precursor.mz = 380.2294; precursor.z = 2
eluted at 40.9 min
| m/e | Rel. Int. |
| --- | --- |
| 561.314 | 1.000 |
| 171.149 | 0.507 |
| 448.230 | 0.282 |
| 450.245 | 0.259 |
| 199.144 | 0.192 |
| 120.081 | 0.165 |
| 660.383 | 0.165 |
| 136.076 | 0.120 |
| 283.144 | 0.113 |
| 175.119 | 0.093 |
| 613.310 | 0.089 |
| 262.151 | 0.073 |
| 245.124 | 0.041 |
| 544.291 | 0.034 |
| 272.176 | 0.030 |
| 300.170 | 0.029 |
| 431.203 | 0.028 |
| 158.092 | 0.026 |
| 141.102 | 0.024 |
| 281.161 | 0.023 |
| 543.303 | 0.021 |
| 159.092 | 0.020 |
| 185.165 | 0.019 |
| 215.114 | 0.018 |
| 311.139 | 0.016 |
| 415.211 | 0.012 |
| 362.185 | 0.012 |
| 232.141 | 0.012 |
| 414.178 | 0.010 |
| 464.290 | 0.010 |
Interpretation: VVLWSR
Reliability: near certain, 99%
Formula: C36H58N10O8
Calculated monoisotopic mass: 758.4439 Da
Mass error: +0.4 ppm
Explained intensity: 74%
From protein: ER membrane protein complex subunit 1 (EMC1, Q8N766)
Protein's organism: Homo sapiens
Precursor neutral mass: 758.444 Da
Residues whose order the peaks leave open: none
Assignments: y_4 561.314, a_2 171.149, y_3 448.230, b_2 199.144, y_5 660.383, y_1 175.119, y_2 262.151, y_2-17 245.124, y_4-17 544.291, LW-28 internal 272.176, LW internal 300.170, y_3-17 431.203, y_1-17 158.092, y_4^2 281.161, y_4-18 543.303, imm(W) 159.092

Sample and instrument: In terms of species, the sample is from Homo sapiens. Cleavage enzyme: trypsin. MS2 fragmentation method: HCD.